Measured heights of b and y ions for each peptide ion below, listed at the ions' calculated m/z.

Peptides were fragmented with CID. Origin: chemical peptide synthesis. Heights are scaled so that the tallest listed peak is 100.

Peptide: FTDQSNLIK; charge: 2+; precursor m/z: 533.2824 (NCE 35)
| 244.1656 | 2 | y4^2
| 249.1234 | 29 | b2
| 260.1969 | 10 | y2
| 364.1503 | 5 | b3
| 373.2809 | 4 | y3
| 409.2243 | 3 | y7^2
| 459.7482 | 5 | y8^2
| 487.3239 | 9 | y4
| 492.2089 | 8 | b4
| 574.3559 | 23 | y5
| 579.2409 | 2 | b5
| 693.2839 | 3 | b6
| 702.4145 | 14 | y6
| 806.3679 | 5 | b7
| 817.4414 | 100 | y7
| 918.4891 | 16 | y8
| 919.4520 | 20 | b8

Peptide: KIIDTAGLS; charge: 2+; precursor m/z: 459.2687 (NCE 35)
| 219.1339 | 7 | y2
| 235.6523 | 6 | b4^2
| 242.1863 | 45 | b2
| 276.1554 | 4 | y3
| 286.1761 | 3 | b5^2
| 347.1925 | 8 | y4
| 350.2054 | 8 | b7^2
| 355.2704 | 27 | b3
| 406.7475 | 100 | b8^2
| 448.2402 | 7 | y5
| 470.2973 | 5 | b4
| 563.2672 | 23 | y6
| 571.3450 | 9 | b5
| 642.3821 | 12 | b6
| 676.3512 | 97 | y7
| 699.4036 | 48 | b7
| 789.4352 | 2 | y8
| 812.4876 | 85 | b8

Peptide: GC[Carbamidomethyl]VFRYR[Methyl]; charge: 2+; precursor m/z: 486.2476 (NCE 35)
| 189.1346 | 97 | y1
| 218.0594 | 80 | b2
| 310.6523 | 23 | b5^2
| 317.1278 | 32 | b3
| 328.1874 | 19 | y4^2
| 352.1979 | 58 | y2
| 377.7216 | 51 | y5^2
| 392.1840 | 71 | b6^2
| 457.7369 | 97 | y6^2
| 464.1962 | 100 | b4
| 508.2990 | 11 | y3
| 620.2973 | 61 | b5
| 655.3674 | 48 | y4
| 754.4359 | 18 | y5
| 783.3607 | 67 | b6

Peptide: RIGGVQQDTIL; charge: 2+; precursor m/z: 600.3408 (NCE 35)
| 245.1860 | 3 | y2
| 461.2606 | 1 | y4
| 478.2514 | 22 | b9^2
| 483.3038 | 3 | b5
| 534.7935 | 100 | b10^2
| 589.3192 | 1 | y5
| 611.3624 | 3 | b6
| 717.3777 | 2 | y6
| 739.4210 | 3 | b7
| 854.4479 | 3 | b8
| 930.4891 | 1 | y9
| 955.4955 | 13 | b9
| 1068.5796 | 3 | b10

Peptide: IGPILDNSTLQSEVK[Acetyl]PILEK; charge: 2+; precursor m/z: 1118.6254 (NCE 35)
| 381.2496 | 5 | b4
| 389.2395 | 12 | y3
| 494.3337 | 7 | b5
| 502.3235 | 3 | y4
| 599.3763 | 100 | y5
| 609.3607 | 8 | b6
| 723.4036 | 4 | b7
| 769.4818 | 46 | y6
| 810.4356 | 3 | b8
| 819.4409 | 2 | b15^2
| 867.9673 | 1 | b16^2
| 868.5502 | 15 | y7
| 911.4833 | 5 | b9
| 924.5093 | 2 | b17^2
| 928.5042 | 2 | y16^2
| 981.0513 | 2 | b18^2
| 997.5928 | 16 | y8
| 1024.5674 | 14 | b10
| 1033.5726 | 39 | y18^2
| 1045.5726 | 2 | b19^2
| 1062.0834 | 6 | y19^2
| 1084.6249 | 50 | y9
| 1152.6259 | 11 | b11
| 1212.6835 | 28 | y10
| 1239.6580 | 4 | b12
| 1325.7675 | 22 | y11
| 1368.7006 | 6 | b13
| 1426.8152 | 21 | y12
| 1467.7689 | 23 | b14
| 1513.8472 | 16 | y13
| 1627.8901 | 17 | y14
| 1637.8745 | 45 | b15
| 1734.9272 | 1 | b16
| 1742.9171 | 20 | y15
| 1848.0114 | 8 | b17
| 1856.0011 | 9 | y16
| 1961.0953 | 4 | b18